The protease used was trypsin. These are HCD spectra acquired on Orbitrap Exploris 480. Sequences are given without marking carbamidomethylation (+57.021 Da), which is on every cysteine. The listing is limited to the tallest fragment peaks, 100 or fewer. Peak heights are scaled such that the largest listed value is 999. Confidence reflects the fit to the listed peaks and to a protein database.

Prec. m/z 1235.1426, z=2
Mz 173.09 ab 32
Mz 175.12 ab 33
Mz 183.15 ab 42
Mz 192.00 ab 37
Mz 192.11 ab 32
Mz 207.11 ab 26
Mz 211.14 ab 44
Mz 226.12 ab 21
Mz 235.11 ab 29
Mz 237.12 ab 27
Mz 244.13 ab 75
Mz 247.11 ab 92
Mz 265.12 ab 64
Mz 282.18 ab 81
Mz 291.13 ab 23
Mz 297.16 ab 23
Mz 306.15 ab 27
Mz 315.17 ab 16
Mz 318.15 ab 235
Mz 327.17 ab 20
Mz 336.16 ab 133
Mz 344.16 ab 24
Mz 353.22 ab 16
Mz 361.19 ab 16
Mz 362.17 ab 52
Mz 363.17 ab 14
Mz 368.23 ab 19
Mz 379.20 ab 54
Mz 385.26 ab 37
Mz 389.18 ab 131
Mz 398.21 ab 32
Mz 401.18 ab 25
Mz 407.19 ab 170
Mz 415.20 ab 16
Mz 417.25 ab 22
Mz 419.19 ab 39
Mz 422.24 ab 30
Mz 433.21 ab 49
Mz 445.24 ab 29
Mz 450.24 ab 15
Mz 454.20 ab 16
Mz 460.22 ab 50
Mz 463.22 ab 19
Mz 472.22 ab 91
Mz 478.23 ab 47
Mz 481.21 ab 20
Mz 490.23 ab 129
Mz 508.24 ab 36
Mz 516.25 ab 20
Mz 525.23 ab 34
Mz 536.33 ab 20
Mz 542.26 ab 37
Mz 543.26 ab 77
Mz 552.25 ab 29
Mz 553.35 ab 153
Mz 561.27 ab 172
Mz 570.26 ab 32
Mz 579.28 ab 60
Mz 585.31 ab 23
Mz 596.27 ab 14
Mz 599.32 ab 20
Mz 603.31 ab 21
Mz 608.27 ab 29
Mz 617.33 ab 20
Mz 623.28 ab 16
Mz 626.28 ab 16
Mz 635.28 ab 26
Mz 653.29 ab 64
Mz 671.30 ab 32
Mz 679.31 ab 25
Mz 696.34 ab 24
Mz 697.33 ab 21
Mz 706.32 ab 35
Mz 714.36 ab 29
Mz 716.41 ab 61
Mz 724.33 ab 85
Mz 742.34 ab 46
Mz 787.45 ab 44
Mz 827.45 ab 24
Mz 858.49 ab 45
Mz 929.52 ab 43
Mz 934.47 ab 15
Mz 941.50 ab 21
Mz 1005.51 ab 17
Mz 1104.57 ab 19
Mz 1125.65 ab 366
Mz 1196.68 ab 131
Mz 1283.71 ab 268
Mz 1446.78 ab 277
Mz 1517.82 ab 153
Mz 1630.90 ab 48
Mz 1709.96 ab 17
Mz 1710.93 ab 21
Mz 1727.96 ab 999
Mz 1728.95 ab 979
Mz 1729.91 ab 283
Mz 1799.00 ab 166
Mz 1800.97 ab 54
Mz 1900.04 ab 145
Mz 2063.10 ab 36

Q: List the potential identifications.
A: YTAAYTAPLAYSAPVAAAYPAPLR
Certainty: 99%
Other possibilities: none in contention

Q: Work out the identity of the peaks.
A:
- y17, 1727.96
- y11, 1125.65
- y14, 1446.78
- y13, 1283.71
- b3-H2O, 318.15
- b4, 407.19
- y18, 1799.00
- y5, 553.35
- y15, 1517.82
- y19, 1900.04
- b3, 336.16
- y12, 1196.68
- b4-H2O, 389.18
- b2-H2O, 247.11
- b7-H2O, 724.33
- int(APL), 282.18
- int(TAA), 244.13
- b2, 265.12
- b6-H2O, 653.29
- y6, 716.41
- a4, 379.20
- int(YTAP), 433.21
- y16, 1630.90
- b7, 742.34
- y8, 858.49
- int(PL), 211.14
- y7, 787.45
- y9, 929.52
- int(PL-CO), 183.15
- int(YSAP), 419.19
- a5, 542.26
- y3, 385.26
- y20, 2063.10
- y1, 175.12
- b6, 671.30
- int(TA), 173.09
- b5, 570.26
- b5-H2O, 552.25
- int(PLAY), 445.24
- int(AY), 235.11
- int(AAY), 306.15
- a2, 237.12
- int(AY-CO), 207.11
- int(TAA-H2O), 226.12
- int(PLAYSA), 603.31
- y17-NH3, 1710.93
- y5-NH3, 536.33
- y3-NH3, 368.23
- b10-H2O, 1005.51
- y17-H2O, 1709.96
- b9-H2O, 934.47

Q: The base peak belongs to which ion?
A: The ion y17 gives the peak at m/z 1727.96; it corresponds to the last 17 residues (PLAYSAPVAAAYPAPLR), charge 1+.

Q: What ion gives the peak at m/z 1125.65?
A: m/z 1125.65 is labelled y11, which refers to the last 11 residues (PVAAAYPAPLR), charge 1+.